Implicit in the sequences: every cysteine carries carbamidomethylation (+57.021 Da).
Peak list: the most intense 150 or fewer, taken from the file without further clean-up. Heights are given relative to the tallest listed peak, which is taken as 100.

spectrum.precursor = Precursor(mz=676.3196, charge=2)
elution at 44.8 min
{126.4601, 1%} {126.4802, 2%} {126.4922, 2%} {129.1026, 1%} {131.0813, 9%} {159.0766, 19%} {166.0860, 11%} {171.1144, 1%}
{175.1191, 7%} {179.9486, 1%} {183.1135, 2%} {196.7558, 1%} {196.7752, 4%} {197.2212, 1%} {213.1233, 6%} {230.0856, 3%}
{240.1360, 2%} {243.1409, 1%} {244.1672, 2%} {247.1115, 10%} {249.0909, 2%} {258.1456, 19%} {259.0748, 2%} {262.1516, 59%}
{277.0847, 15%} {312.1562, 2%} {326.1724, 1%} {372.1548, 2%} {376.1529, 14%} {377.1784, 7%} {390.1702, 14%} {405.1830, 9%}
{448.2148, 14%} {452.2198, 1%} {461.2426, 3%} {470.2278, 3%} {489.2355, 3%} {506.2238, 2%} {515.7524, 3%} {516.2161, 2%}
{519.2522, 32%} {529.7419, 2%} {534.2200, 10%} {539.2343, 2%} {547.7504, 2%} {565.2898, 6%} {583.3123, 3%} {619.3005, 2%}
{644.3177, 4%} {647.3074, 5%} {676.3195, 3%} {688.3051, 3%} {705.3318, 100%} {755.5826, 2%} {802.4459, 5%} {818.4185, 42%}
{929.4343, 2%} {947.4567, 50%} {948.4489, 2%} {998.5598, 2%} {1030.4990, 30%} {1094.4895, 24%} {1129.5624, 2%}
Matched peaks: 175.1191 (y1); 262.1516 (y2); 377.1784 (y3); 448.2148 (y4); 519.2522 (y5); 705.3318 (y6); 818.4185 (y7); 947.4567 (y8); 1094.4895 (y9); 547.7504 (y9 2+); 159.0766 (b2); 258.1456 (b3); 405.1830 (b4); 534.2200 (b5); 647.3074 (b6); 688.3051 (y6-NH3); 1030.4990 (y9-CH4SO); 515.7524 (y9-CH4SO 2+); 539.2343 (y9-NH3 2+); 1129.5624 (y10-CH4SO); 240.1360 (b3-H2O); 470.2278 (b5-CH4SO); 516.2161 (b5-H2O); 583.3123 (b6-CH4SO); 131.0813 (a2); 644.3177 (precursor-CH4SO 2+); 676.3195 (precursor 2+); 171.1144 (AV internal); 247.1115 (VM(+15.99) internal); 249.0909 (M(+15.99)E-CO internal); 259.0748 (M(+15.99)E-H2O internal); 277.0847 (M(+15.99)E internal); 376.1529 (VM(+15.99)E internal); 390.1702 (M(+15.99)EI internal); 489.2355 (VM(+15.99)EI internal)
Sequences that fit:
* SAVM(+15.99)EIWAADSR: almost certain, 99%
Theoretical neutral mass: 1350.6238 Da
Mass error: +0.6 ppm
Cleavages seen: 10 of 11
Source protein: alpha-glucosidase (SMACR_08406, A0A8S8ZKS2)

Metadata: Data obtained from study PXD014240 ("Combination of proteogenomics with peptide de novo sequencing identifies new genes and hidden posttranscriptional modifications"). The sample derives from Sordaria macrospora. The sample: strain: R19027 (wild type); genotype: wild type; genome: PRJNA391581; material: mycelium; time: 7 days; medium: BMM liquid medium; method: trypsin digestion, pH 8. The proteins underwent trypsin digestion.